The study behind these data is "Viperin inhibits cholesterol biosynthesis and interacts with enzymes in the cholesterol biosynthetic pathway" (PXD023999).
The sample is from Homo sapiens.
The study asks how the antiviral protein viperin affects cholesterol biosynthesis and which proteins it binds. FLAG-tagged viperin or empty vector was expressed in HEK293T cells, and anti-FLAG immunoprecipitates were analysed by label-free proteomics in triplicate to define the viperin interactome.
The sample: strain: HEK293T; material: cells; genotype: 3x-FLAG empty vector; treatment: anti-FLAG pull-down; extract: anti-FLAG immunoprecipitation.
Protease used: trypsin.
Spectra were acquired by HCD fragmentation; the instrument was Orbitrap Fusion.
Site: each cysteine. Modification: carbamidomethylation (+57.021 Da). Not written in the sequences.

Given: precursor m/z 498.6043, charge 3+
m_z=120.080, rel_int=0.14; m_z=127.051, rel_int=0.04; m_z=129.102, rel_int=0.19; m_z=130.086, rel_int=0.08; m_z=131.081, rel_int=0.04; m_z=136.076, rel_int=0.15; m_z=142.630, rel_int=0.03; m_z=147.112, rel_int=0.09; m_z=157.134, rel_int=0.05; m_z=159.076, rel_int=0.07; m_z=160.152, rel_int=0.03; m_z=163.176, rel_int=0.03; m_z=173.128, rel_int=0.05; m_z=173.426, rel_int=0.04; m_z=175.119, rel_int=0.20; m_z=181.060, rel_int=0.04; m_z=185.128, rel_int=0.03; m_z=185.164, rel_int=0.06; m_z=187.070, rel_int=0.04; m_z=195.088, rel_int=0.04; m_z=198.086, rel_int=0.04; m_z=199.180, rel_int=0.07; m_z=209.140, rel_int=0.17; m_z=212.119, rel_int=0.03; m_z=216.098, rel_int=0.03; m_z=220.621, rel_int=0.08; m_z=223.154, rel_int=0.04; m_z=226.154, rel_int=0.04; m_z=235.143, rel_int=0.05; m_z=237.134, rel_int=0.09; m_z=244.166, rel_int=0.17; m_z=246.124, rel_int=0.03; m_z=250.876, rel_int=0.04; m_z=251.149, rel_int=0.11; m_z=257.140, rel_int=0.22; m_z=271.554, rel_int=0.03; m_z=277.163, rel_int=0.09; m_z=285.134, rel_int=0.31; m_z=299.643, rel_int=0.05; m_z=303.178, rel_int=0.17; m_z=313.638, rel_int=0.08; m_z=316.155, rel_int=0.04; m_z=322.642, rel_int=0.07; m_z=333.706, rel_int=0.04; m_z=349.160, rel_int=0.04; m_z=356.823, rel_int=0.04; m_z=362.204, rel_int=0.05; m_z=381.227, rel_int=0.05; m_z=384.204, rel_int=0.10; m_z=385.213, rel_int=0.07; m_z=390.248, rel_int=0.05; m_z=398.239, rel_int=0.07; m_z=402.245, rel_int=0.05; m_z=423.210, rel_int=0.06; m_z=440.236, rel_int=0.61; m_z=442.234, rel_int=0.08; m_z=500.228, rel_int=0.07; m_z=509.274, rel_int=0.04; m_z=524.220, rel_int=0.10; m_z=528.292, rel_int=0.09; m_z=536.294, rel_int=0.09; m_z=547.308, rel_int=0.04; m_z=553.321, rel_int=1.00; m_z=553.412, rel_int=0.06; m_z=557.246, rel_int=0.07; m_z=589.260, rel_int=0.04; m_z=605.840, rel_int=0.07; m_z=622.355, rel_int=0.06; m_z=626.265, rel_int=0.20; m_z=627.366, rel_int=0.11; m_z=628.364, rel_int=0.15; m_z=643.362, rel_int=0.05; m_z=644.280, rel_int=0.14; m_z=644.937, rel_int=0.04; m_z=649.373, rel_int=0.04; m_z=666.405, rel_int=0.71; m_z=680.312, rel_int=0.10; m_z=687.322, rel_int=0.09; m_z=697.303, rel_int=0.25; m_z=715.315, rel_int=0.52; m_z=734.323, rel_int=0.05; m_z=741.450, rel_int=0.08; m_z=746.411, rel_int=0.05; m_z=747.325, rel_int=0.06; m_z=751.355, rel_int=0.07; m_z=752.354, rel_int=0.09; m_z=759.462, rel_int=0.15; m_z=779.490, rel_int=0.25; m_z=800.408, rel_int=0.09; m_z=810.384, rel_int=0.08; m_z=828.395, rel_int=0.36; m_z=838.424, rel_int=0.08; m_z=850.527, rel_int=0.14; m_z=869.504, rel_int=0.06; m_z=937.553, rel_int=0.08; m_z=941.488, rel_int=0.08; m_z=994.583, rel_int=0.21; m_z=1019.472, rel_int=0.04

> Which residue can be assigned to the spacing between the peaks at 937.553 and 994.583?
Taking the difference yields 57.030, in agreement with glycine (G), residue mass 57.021.

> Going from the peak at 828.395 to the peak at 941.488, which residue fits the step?
Delta = 113.093; match: leucine or isoleucine (L/I) (residue mass 113.084).

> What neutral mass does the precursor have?
From (m/z − 1.00728) × 3 we get 1492.791 Da.

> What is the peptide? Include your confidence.
1. HFSQGSALILHQR	99%

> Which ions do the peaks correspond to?
120.08 is Imm-F | 131.08 is internal-SA-CO | 157.13 is internal-AL-CO | 159.08 is internal-SA | 175.12 is y1 | 185.13 is internal-AL | 198.09 is internal-SQ-H2O | 216.10 is internal-SQ | 220.62 is y3²⁺ | 223.15 is internal-LH-CO | 251.15 is internal-LH | 257.14 is a2 | 277.16 is y4²⁺ | 285.13 is b2 | 303.18 is y2 | 313.64 is b6-H2O²⁺ | 322.64 is b6²⁺ | 333.71 is y5²⁺ | 349.16 is b7-H2O²⁺ | 390.25 is y6²⁺ | 423.21 is y3-NH3 | 440.24 is y3 | 500.23 is b4 | 536.29 is y4-NH3 | 553.32 is y4 | 557.25 is b5 | 626.27 is b6-H2O | 644.28 is b6 | 649.37 is y5-NH3 | 666.41 is y5 | 687.32 is a7 | 697.30 is b7-H2O | 715.32 is b7 | 779.49 is y6 | 800.41 is a8 | 810.38 is b8-H2O | 828.40 is b8 | 850.53 is y7 | 937.55 is y8 | 941.49 is b9 | 994.58 is y9

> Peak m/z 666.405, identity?
The peak at m/z 666.405 belongs to y5, i.e. the last 5 residues (ILHQR), charge 1+.

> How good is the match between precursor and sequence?
Calc. m/z 498.6039, error +0.8 ppm.

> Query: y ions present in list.
y1, y2, y3, y4, y5, y6, y7, y8 and y9.

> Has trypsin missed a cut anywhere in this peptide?
There are none.